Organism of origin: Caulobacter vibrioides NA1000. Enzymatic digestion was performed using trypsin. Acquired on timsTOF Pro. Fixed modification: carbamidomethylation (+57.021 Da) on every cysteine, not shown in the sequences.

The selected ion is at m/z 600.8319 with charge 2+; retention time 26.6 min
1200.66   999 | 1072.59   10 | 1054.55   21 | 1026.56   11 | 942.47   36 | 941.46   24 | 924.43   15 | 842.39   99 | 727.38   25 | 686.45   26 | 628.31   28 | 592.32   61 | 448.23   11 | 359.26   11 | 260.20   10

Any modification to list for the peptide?
No reportable modification.

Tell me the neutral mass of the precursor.
1199.649 Da [(m/z − 1.00728) × 2].

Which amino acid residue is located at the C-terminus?
Lysine, symbol K.

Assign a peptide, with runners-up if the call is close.
RENDLVDVIK
P(correct): 0.99

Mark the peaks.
[(1200.66, "parent"), (842.39, "b7"), (592.32, "parent-NH3^2"), (628.31, "b5"), (686.45, "y6"), (727.38, "b6"), (941.46, "b8"), (1054.55, "b9"), (924.43, "b8-NH3"), (1026.56, "y9-H2O"), (359.26, "y3"), (260.20, "y2")]